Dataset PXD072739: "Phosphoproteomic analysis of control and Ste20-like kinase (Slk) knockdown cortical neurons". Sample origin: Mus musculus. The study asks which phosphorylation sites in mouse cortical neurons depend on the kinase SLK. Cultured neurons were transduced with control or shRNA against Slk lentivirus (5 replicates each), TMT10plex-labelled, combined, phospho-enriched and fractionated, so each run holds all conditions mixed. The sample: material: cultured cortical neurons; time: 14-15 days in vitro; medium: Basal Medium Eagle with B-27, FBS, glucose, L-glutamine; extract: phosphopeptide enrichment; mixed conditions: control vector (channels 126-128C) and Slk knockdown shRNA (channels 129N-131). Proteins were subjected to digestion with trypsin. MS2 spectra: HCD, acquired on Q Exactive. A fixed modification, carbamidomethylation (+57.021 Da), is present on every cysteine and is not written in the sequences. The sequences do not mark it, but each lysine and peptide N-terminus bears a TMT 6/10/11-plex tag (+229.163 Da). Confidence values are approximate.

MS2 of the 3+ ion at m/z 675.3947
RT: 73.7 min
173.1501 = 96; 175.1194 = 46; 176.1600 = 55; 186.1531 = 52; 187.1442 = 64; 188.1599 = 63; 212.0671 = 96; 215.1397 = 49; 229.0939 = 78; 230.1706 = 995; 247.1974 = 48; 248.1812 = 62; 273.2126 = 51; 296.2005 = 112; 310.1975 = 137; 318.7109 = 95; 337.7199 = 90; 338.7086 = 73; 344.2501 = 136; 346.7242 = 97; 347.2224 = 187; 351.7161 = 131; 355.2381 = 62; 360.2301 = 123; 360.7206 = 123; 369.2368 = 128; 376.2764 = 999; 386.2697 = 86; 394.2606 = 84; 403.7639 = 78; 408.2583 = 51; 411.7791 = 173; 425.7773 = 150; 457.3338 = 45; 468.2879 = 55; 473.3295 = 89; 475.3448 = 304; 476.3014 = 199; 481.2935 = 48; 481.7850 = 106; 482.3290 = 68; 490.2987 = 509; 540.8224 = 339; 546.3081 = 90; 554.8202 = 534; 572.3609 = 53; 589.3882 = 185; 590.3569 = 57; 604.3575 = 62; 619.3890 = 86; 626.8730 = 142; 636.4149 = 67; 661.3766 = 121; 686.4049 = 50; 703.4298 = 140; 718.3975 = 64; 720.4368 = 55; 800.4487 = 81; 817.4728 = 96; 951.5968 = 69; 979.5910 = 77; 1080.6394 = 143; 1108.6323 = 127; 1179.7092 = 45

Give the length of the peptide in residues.
Its length is 13 residues.

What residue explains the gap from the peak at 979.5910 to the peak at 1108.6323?
The spacing of 129.0413 matches glutamate (E), whose residue mass is 129.0426.

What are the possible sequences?
RLHTLEEVNNNVK (almost certain, 99%)

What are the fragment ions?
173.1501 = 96 ?; 175.1194 = 46 ?; 176.1600 = 55 ?; 186.1531 = 52 ?; 187.1442 = 64 internal TL-CO; 188.1599 = 63 ?; 212.0671 = 96 ?; 215.1397 = 49 internal TL; 229.0939 = 78 internal NN; 230.1706 = 995 cleaved tag; 247.1974 = 48 ?; 248.1812 = 62 ?; 273.2126 = 51 ?; 296.2005 = 112 ?; 310.1975 = 137 b3-NH3++; 318.7109 = 95 b3++; 337.7199 = 90 ?; 338.7086 = 73 ?; 344.2501 = 136 ?; 346.7242 = 97 ?; 347.2224 = 187 ?; 351.7161 = 131 ?; 355.2381 = 62 ?; 360.2301 = 123 b4-H2O++; 360.7206 = 123 b4-NH3++; 369.2368 = 128 b4++; 376.2764 = 999 y1; 386.2697 = 86 b1; 394.2606 = 84 ?; 403.7639 = 78 ?; 408.2583 = 51 ?; 411.7791 = 173 ?; 425.7773 = 150 b5++; 457.3338 = 45 y2-H2O; 468.2879 = 55 ?; 473.3295 = 89 ?; 475.3448 = 304 y2; 476.3014 = 199 ?; 481.2935 = 48 b6-H2O++; 481.7850 = 106 b6-NH3++; 482.3290 = 68 b2-NH3; 490.2987 = 509 b6++; 540.8224 = 339 ?; 546.3081 = 90 b7-NH3++; 554.8202 = 534 b7++; 572.3609 = 53 y3-NH3; 589.3882 = 185 y3; 590.3569 = 57 ?; 604.3575 = 62 b8++; 619.3890 = 86 b3-NH3; 626.8730 = 142 ?; 636.4149 = 67 b3; 661.3766 = 121 b9++; 686.4049 = 50 y4-NH3; 703.4298 = 140 y4; 718.3975 = 64 b10++; 720.4368 = 55 b4-NH3; 800.4487 = 81 y5-NH3; 817.4728 = 96 y5; 951.5968 = 69 a6; 979.5910 = 77 b6; 1080.6394 = 143 a7; 1108.6323 = 127 b7; 1179.7092 = 45 ?

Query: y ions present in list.
y1, y2, y3, y4 and y5.

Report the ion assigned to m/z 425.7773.
The signal at m/z 425.7773 is annotated b5++: the first 5 residues (RLHTL), charge 2+.